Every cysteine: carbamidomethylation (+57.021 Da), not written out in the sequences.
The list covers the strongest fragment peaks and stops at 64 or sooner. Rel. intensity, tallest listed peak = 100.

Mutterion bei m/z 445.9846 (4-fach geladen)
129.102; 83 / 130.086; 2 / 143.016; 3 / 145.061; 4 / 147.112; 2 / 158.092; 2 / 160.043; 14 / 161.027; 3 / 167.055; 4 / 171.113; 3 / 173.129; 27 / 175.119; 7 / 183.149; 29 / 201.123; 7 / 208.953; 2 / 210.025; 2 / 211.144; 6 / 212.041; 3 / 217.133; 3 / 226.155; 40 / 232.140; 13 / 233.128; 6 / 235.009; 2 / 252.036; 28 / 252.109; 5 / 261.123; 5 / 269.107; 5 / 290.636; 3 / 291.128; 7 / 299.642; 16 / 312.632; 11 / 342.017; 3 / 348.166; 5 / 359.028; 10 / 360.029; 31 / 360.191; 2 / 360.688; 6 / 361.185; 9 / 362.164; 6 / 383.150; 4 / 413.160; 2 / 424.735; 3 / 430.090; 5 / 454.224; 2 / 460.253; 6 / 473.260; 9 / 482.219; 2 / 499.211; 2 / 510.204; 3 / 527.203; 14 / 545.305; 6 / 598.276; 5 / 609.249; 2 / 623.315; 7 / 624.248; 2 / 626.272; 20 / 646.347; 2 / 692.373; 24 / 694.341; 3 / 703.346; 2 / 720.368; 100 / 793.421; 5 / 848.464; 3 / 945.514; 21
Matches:
1. GSMHNVPIPKPYVEGR (99%)
PTMs: none
Chemical formula: C79H125N23O22S
Theoretical neutral mass: 1779.9090 Da
Backbone bonds with an ion: 13 of 15
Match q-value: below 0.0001
Species: Leishmania tarentolae
Neutral mass: 1779.909 Da
Order taken from the database: G1-S2, M3-H4
Annotated peaks: 175.12 is y1 +R, 232.14 is y2 +G, 361.19 is y3 +E, 460.25 is y4 +V, 623.32 is y5 +Y, 720.37 is y6 +P, 360.69 is y6++, 848.46 is y7 +K, 424.74 is y7++, 945.51 is y8 +P, 473.26 is y8++, 145.06 is b2 +GS, 413.16 is b4 +MH, 527.20 is b5 +N, 626.27 is b6 +V, 362.16 is b7++ +P, 158.09 is y1-NH3, 703.35 is y6-NH3, 609.25 is b6-NH3, 499.21 is a5, 598.28 is a6, 360.19 is PYV internal, 383.15 is MHN internal, 482.22 is MHNV internal

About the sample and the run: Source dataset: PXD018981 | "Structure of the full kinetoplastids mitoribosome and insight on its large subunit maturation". The study covers Leishmania tarentolae and Trypanosoma cruzi cruzi. Protease for the digest: trypsin. Instrument: Q Exactive (fragmentation by HCD).